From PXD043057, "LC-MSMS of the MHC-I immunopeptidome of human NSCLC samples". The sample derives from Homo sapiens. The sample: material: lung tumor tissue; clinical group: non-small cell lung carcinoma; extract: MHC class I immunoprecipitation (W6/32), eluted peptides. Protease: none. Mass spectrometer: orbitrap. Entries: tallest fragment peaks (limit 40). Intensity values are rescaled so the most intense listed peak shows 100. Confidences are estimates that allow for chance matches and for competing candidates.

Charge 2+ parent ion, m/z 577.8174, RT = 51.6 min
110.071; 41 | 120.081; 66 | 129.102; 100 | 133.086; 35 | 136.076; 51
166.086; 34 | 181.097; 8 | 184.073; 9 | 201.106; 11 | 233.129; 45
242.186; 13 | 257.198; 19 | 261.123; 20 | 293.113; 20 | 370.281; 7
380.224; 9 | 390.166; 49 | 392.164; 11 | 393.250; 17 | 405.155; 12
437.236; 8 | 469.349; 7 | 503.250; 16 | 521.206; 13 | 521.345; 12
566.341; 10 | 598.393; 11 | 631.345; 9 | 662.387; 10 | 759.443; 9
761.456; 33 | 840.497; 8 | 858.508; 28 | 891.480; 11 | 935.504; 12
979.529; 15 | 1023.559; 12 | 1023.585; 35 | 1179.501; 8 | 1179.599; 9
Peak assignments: 120.08 imm F; 136.08 imm Y; 166.09 y1; 201.11 a2; 370.28 internal IKK; 390.17 internal PYE; 392.16 b3; 393.25 y3; 469.35 internal IKKV; 503.25 internal PYEI; 521.21 b4; 521.35 y4; 631.35 internal PYEIK; 759.44 internal PYEIKK; 1023.59 y8
Match: MPYEIKKVF (0.99)
Modified residues: none; Formula: C56H87N11O13S; Mass error: -0.3 ppm; Intensity explained: 41%; Bond coverage: 6 of 8; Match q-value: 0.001; Species: Homo sapiens; Precursor neutral mass: 1153.620 Da